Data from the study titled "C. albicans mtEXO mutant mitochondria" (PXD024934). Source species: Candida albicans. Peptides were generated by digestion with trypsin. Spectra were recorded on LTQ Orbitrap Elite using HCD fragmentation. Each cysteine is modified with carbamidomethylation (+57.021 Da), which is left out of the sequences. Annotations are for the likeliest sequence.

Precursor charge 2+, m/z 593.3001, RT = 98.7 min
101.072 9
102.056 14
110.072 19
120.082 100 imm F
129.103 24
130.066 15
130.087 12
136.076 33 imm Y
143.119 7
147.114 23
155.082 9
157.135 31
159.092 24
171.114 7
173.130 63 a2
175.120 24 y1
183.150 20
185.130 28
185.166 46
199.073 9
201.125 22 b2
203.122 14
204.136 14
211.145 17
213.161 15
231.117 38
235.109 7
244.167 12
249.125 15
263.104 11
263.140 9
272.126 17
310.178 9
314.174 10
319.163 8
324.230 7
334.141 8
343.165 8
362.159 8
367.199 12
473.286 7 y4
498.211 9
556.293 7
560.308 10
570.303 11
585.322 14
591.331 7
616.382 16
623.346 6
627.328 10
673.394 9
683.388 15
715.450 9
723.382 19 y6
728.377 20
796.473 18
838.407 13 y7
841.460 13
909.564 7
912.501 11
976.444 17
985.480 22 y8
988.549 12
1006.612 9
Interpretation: SIFDSYANLR
Chance of being right: 98%
Elemental formula: C53H80N14O17 | Precursor error: +2.6 ppm | Backbone bonds with an ion: 5 of 9 | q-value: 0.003 | Observed mass: 1184.586 Da
Looks chimeric with: GDVALTAAYFR, charge 2, m/z 592.31; its peaks: b3 272.126, b4 343.165, y4 556.293, y5 627.328, y6 728.377, y7 841.460, y8 912.501